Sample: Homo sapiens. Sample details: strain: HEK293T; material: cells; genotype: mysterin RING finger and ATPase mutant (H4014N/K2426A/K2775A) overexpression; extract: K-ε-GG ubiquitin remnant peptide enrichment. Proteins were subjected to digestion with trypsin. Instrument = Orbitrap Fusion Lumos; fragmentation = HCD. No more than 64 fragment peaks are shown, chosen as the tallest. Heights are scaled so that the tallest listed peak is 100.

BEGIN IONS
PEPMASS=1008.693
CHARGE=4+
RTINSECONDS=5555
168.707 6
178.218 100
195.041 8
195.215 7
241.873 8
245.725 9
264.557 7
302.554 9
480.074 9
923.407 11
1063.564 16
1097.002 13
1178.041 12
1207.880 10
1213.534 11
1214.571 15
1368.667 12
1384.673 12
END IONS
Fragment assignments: 1063.564 is y8 | 1384.673 is y11 | 1178.041 is y19++ | 1213.534 is y20++ | 923.407 is b8
Interpretation: VYDETTVDPNDEEVAYDEATDEFASYFNK(gg)QTSPK
Certainty: 50%
Other candidates: VYDETTVDPNDEEVAYDEATDEFASYFNKQTSPK(gg) (5%)
The doubt is over which residue is modified.
Neutral mass: 4030.743 Da